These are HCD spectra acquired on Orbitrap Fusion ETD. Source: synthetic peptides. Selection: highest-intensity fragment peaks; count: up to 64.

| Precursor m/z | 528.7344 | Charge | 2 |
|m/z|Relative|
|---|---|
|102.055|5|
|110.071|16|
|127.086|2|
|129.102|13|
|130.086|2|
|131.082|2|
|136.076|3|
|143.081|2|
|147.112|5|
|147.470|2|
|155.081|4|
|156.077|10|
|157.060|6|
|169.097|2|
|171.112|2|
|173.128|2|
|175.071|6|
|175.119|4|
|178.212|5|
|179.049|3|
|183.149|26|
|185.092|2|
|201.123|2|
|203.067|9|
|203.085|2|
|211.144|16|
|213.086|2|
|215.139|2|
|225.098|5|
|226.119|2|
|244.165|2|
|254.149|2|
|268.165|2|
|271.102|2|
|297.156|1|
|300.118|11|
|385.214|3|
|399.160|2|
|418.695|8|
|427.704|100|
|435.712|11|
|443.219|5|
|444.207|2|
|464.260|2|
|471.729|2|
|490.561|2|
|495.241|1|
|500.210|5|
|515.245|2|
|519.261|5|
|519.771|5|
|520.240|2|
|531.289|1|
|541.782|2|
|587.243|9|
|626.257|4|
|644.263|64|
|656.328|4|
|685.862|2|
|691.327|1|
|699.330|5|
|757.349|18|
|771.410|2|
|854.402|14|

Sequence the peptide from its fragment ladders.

The precursor appears at m/z 528.7344 with charge 2+; its neutral mass is 1055.454 Da.

y series, C-terminal end first, starting from the mass of water plus a proton (19.018):
y1 156.077: +137.059 = H
y2 271.102: +115.025 = D
y3 399.160: +128.058 = Q
y4 500.210: +101.050 = T
y5 587.243: +87.033 = S
y6 644.263: +57.020 = G
y7 757.349: +113.086 = L/I
y8 854.402: +97.053 = P
Going from the last y ion to the whole peptide (MH+): 202.06 = a mass that would fit A + M, or D + S

b ions: N-terminus first, starting mass one proton (1.007):
b2 203.067: +202.060 = a mass that would fit A + M, or D + S
b3 300.118: +97.051 = P

Result: <gap 202.060>PLGSTQDH, incomplete where a mass is shown. I and L are not distinguished.

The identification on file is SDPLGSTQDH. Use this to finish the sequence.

202.060 Da is SD, whose residues add up to 202.059.
Peptide mass: 1055.452 Da (calculated).

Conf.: 99%
Identified fragments:
y8++	427.704
y6	644.263
internal-PL-CO	183.149
y7	757.349
immonium H	110.071
internal-PL	211.144
y8	854.402
b3	300.118
y1	156.077
y5	587.243
b2	203.067
y8-H2O++	418.695
a2	175.071
y4	500.210
y6-H2O	626.257
internal-DP	213.086
y3	399.160
internal-LG	171.112
y2	271.102
internal-DP-CO	185.092
internal-PLG	268.165